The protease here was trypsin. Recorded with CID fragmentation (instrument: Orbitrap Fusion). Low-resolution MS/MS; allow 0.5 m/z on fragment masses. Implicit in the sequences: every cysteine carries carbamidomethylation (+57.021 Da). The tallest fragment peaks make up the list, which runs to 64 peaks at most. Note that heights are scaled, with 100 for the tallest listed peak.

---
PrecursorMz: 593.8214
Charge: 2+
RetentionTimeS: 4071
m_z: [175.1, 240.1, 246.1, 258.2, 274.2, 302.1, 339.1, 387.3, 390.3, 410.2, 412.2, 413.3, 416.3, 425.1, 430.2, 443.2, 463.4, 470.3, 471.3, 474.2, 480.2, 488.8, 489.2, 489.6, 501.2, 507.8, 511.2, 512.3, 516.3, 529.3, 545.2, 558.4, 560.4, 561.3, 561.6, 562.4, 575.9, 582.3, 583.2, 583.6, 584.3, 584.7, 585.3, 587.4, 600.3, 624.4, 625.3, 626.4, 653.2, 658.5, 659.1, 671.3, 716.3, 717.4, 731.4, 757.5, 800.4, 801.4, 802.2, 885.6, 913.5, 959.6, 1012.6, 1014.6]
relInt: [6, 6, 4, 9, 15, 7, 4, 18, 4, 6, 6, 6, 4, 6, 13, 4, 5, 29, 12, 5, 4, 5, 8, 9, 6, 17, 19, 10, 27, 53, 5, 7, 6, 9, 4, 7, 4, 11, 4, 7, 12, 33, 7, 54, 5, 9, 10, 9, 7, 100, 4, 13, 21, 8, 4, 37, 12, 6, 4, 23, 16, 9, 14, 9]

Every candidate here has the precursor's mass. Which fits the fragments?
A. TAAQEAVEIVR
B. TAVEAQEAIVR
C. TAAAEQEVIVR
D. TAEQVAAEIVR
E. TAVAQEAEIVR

TAEQVAAEIVR, labeled D. The matched b and y ions number 11 for A, 10 for B, 8 for C, 19 for D and 14 for E.

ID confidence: 99%
What each peak is:
y1	175.1
y3	387.3
y4	516.3
y5	587.4
y6	658.5
y7	757.5
y8	885.6
y9	1014.6
y9^2	507.8
b3	302.1
b4	430.2
b5	529.3
b6	600.3
b7	671.3
b8	800.4
b9	913.5
b10	1012.6
b4-H2O	412.2
b5-H2O	511.2
b6-H2O	582.3
a5	501.2
y2 or a3	274.2
precursor-H2O^2	584.7
b6-H2O 13C	583.2
b8 13C	801.4